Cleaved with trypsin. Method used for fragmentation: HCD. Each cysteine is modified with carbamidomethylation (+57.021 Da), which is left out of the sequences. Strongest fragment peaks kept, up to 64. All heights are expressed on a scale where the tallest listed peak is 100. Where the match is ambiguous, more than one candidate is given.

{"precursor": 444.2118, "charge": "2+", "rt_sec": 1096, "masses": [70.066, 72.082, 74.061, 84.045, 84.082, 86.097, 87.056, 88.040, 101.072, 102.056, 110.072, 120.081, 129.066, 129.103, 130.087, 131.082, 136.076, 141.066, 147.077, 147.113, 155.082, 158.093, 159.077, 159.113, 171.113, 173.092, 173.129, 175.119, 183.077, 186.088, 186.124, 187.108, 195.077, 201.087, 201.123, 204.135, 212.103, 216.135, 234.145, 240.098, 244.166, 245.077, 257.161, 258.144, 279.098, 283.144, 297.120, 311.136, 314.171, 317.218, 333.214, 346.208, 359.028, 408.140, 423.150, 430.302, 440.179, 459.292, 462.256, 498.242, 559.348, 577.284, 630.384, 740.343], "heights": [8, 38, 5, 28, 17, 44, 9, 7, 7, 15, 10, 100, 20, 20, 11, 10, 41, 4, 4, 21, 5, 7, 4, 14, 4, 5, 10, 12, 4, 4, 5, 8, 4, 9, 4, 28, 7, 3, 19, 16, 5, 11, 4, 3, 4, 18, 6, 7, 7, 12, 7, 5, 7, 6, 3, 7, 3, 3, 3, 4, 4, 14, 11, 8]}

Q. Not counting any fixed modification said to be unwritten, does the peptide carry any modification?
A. No, none to report.

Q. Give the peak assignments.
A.
- y1, 147.113
- y2, 234.145
- y3, 333.214
- y4, 462.256
- y5, 577.284
- y6, 740.343
- b2, 311.136
- y1-H2O, 129.103
- y1-NH3, 130.087
- y2-H2O, 216.135
- a2, 283.144
- internal YDE, 408.140
- Imm-V, 72.082
- Imm-E-H2O, 84.045
- Imm-K-NH3, 84.082
- Imm-D, 88.040
- Imm-E, 102.056
- Imm-F, 120.081
- Imm-Y, 136.076

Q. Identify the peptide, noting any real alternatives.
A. FYDEVSK
Conf.: 99%

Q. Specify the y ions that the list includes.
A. y1, y2, y3, y4, y5 and y6.

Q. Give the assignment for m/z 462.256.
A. Assignment for m/z 462.256: y4, i.e. the last 4 residues (EVSK), charge 1+.